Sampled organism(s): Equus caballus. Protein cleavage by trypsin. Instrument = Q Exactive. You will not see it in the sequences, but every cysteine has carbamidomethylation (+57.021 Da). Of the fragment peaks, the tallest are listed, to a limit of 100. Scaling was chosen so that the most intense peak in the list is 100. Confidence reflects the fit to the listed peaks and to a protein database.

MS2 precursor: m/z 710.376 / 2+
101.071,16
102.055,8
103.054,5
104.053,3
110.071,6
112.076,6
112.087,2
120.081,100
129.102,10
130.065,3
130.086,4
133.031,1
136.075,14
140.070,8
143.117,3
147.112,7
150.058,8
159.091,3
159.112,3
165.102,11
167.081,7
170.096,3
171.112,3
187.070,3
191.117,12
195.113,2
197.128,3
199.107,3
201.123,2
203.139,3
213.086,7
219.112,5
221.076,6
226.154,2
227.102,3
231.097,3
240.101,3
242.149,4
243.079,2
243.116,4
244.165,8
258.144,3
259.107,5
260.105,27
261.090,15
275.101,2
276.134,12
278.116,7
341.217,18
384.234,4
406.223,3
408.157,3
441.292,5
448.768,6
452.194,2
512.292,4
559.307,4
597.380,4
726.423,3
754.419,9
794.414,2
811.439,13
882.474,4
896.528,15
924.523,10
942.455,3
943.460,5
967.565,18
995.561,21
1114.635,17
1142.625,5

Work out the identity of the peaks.
F immonium at 120.08, y2-H2O at 260.11, b9 at 995.56, a9 at 967.57, a10 at 1114.64, Q immonium at 101.07, y2-NH3 at 261.09, a8 at 896.53, b7 at 811.44, b8 at 924.52, b6 at 754.42, y1 at 150.06, E immonium at 102.06, y2 at 278.12, b10 at 1142.63, GLA internal at 242.15, b4 at 512.29, b3 at 384.23, a6 at 726.42, M immonium at 104.05, b7²⁺ at 406.22, y3-NH3 at 408.16, b7-NH3 at 794.41, R-NH3 immonium at 112.09

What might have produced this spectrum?
LNRQLEGLAFQM, very high, 99%

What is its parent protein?
Apolipoprotein A-IV (APOA4, F6RZ27), residues 237 to 248.

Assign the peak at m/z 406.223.
Peak at m/z 406.223, assigned b7²⁺: the first 7 residues (LNRQLEG), charge 2+.

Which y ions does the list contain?
y1 and y2.

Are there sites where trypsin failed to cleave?
1 found, after R3.